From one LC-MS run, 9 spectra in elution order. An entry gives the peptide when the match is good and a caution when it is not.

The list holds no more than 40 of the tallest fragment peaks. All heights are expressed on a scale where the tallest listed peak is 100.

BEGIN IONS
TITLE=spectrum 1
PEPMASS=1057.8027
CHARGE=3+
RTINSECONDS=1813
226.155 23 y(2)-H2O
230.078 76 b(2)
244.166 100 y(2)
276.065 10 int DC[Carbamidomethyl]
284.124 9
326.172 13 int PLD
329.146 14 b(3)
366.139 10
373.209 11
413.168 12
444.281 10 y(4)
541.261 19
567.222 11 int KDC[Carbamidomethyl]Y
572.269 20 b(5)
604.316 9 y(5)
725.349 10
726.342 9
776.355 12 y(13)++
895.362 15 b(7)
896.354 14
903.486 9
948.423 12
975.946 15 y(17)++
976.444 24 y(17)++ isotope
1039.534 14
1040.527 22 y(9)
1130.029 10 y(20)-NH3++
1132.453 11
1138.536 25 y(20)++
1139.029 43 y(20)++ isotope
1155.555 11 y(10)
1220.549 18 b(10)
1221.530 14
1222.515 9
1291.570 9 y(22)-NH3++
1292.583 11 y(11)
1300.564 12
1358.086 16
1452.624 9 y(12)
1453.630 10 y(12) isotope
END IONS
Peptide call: DNVKDC[Carbamidomethyl]YPLDGQVDVC[Carbamidomethyl]HDHGQ[Deamidated]IC[Carbamidomethyl]SLPK at M+1 0.90
Explained intensity: 73%

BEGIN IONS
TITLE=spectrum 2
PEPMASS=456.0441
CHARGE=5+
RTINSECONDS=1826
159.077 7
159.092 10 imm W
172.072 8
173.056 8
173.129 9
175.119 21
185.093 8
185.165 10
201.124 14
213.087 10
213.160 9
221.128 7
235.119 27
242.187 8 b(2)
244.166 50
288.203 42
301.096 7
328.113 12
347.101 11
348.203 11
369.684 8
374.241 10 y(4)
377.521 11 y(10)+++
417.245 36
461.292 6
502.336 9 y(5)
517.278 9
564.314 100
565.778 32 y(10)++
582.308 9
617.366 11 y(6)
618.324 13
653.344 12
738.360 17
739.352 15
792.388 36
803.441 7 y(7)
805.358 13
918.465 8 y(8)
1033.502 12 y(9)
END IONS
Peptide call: LKPHLLSQ[Deamidated]DLPDDWDKGAVK 0.60; or LKPHLLSQDLPDDWDKGAVK at M+1 0.30
The extra dalton could be deamidation or an isotope peak.
From protein: Protein disulfide-isomerase (M513_06612, A0A085N2H7)
Protein's organism: Trichuris suis

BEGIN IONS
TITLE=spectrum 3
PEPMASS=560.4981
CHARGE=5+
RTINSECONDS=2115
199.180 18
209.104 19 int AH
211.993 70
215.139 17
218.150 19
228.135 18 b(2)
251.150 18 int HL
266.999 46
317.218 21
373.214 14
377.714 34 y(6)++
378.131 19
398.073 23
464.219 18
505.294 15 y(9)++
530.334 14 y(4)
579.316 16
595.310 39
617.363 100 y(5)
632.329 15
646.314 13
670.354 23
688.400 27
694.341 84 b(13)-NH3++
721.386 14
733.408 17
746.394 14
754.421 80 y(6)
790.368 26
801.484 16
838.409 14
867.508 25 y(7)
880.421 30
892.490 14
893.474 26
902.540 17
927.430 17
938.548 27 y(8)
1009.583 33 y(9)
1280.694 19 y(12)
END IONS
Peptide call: INMAHLC[Carbamidomethyl]IVGSHAIN[Deamidated]GVAALHSEILR at M+1 0.90
Explained intensity: 45%

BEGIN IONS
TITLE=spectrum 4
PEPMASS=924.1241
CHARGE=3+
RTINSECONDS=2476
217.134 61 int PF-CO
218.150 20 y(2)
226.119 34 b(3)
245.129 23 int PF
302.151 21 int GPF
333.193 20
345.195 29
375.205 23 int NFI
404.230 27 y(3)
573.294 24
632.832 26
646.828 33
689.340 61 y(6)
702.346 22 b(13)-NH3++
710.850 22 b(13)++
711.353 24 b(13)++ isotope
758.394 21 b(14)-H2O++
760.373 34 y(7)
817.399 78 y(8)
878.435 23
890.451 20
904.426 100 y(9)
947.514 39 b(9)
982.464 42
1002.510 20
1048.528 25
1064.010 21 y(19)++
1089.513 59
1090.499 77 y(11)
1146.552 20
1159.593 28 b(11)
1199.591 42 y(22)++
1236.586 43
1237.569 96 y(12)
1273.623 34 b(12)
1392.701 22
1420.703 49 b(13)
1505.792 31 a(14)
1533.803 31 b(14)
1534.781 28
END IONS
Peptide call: AGPFGTLFRPDNFIFGQ[Deamidated]SGAGNNWAK 0.55; or AGPFGTLFRPDNFIFGQSGAGNNWAK at M+1 0.30
The extra dalton could be deamidation or an isotope peak.
From protein: Tubulin beta chain (M514_02345, A0A085NBL3)
Protein's organism: Trichuris suis

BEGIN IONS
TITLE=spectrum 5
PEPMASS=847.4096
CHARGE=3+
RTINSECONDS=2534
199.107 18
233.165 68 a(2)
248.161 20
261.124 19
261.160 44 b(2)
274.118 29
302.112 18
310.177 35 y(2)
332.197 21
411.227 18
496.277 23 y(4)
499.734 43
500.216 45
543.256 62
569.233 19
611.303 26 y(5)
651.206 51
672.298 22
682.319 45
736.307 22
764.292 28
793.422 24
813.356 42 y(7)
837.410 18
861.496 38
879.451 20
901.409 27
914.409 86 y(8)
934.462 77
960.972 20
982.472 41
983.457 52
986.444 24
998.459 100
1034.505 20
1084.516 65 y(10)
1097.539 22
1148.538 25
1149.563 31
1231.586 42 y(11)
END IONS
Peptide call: FLESAGLIDNM[Oxidation]VFGITSDDSVYK at M+3 0.70; or FLESAGLIDN[Deamidated]M[Oxidation]VFGITSDDSVYK at M+2 0.20
The extra dalton could be deamidation or an isotope peak.
From protein: Protein disulfide-isomerase (M513_06612, A0A085N2H7)
Protein's organism: Trichuris suis

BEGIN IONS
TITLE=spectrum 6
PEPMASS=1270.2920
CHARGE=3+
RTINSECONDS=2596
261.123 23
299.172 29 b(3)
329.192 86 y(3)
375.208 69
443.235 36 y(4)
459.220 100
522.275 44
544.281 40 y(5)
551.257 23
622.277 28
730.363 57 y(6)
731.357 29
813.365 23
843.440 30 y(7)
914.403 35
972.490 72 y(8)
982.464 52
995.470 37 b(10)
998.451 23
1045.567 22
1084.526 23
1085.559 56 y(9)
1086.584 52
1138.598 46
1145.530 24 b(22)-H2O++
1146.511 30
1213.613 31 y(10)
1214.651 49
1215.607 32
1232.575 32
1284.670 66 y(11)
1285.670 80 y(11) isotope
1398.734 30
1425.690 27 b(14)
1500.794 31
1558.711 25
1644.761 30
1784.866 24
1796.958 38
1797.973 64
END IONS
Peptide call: LANLGC[Carbamidomethyl]ATGHPSFVMSTSFSNQTLAQIELWTNPGR at M+3 0.80; or LANLGC[Carbamidomethyl]ATGHPSFVMSTSFSN[Deamidated]QTLAQIELWTNPGR at M+2 0.05; or another sequence or form 0.15
The extra dalton could be deamidation or an isotope peak.
From protein: Adenosylhomocysteinase (M513_01073, A0A085MXD7)
Protein's organism: Trichuris suis

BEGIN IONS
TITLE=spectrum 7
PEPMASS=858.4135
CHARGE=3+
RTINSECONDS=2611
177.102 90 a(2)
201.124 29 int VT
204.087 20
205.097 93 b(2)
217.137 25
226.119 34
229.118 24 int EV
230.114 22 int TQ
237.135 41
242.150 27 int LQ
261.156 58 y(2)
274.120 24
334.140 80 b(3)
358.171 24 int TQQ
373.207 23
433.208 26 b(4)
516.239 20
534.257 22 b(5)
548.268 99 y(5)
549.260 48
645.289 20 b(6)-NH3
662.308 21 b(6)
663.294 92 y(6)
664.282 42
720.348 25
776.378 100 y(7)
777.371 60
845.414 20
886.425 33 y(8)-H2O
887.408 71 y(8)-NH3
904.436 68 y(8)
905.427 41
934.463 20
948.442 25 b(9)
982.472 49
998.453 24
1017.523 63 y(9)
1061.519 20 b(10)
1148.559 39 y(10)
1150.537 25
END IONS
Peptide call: GFEVTQQSAIDTFMLQLDGTENK at M+1 0.99
Explained intensity: 68%

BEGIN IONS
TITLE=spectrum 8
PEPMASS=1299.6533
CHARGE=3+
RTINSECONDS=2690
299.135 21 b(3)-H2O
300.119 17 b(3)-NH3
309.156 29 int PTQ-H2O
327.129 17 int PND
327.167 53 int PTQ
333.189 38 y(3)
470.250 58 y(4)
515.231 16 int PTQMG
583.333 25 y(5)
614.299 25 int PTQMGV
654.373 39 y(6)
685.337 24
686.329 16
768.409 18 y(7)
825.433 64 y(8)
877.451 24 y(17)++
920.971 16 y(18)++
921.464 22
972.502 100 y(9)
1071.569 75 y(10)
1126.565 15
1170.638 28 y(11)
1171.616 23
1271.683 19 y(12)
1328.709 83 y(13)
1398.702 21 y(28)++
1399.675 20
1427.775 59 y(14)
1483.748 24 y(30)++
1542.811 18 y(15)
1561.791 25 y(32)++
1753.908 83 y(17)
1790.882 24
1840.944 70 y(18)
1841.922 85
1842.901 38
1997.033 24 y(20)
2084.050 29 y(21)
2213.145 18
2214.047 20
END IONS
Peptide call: NTTPTQMGVAVAQ[Deamidated]AALQESGVSPNDVGTVVFGNAIHSAR at M+1 0.70; or NTTPTQMGVAVAQAALQ[Deamidated]ESGVSPNDVGTVVFGNAIHSAR at M+1 0.20
From protein: Acetyl-CoA C-acetyltransferase (M513_10372, A0A085NEL3)
Protein's organism: Trichuris suis

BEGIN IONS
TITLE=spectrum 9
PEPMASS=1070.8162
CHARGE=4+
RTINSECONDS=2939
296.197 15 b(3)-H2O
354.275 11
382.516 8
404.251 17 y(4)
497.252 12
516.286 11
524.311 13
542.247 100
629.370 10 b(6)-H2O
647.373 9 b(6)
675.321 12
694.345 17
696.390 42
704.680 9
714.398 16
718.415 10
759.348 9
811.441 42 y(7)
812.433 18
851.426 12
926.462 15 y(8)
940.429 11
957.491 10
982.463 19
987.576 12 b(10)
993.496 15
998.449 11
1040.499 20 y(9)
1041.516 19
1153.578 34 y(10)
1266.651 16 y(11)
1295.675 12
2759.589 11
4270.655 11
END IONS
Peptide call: LSLYVALAGVQPSWC[Carbamidomethyl]LPVVLDVGTENQTLLNDPFYTGVK at M+3 0.55; or another sequence or form 0.45

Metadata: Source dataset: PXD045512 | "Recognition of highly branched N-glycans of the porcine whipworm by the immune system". Sample from Trichuris suis. The study characterises N-glycans of the porcine whipworm Trichuris suis and tests their recognition by lectins, C-reactive protein and infected pig sera using a natural glycan microarray. The deposited LC-MS/MS run is a proteomic identification of a selected SDS-PAGE gel band from worm material. Enzyme: trypsin. Mass spectrometer used: Q Exactive.